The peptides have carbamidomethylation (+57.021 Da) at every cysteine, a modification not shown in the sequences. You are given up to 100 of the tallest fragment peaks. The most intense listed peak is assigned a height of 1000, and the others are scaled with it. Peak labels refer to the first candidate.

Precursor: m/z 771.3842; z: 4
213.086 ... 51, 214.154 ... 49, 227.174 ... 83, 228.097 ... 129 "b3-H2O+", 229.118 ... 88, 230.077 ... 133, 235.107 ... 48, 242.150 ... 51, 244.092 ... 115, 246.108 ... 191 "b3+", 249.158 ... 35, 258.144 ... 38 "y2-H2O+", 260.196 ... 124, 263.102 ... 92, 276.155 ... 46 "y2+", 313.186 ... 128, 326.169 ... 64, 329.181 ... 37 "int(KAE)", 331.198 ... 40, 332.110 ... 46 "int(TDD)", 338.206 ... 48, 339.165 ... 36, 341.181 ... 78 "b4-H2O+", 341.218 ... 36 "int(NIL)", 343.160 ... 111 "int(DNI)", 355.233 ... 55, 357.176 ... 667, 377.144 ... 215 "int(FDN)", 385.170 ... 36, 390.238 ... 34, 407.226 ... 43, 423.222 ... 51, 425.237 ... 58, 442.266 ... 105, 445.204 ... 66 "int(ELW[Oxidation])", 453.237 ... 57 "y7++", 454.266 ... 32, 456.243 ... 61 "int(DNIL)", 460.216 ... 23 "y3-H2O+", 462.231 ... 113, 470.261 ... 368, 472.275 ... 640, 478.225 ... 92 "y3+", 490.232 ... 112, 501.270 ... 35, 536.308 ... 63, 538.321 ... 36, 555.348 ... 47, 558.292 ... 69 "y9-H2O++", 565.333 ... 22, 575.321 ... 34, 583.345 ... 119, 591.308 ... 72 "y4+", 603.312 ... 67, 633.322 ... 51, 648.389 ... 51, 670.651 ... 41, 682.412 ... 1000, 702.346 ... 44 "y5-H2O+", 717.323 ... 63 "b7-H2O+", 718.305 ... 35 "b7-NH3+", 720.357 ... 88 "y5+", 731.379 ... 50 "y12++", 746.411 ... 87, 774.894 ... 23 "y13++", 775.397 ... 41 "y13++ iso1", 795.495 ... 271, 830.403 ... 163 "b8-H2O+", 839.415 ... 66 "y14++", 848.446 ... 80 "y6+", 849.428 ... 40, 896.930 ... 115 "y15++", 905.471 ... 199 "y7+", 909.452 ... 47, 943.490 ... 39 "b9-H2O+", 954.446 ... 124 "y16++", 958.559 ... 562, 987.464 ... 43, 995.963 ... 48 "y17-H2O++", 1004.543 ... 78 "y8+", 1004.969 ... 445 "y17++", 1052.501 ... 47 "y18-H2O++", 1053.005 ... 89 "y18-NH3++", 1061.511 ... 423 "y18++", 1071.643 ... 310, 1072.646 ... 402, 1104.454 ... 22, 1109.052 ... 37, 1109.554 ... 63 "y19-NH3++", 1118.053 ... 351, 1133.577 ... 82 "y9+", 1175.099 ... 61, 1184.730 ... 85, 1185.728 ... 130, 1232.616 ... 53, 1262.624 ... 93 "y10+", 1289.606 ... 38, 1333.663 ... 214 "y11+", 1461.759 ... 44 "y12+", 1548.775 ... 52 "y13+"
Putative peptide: SGTIFDNILITDDESKAEEVGKELW[Oxidation]EK (likely)

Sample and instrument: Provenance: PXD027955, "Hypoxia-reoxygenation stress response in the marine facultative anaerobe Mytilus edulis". Sample origin: Mytilus edulis. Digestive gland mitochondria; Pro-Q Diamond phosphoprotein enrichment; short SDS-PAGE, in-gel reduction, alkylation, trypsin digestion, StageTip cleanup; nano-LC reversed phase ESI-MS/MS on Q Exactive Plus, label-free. Recorded for this sample: material: digestive gland mitochondria; extract: phosphoprotein enrichment; treatment: normoxic control. The proteins were cleaved with trypsin.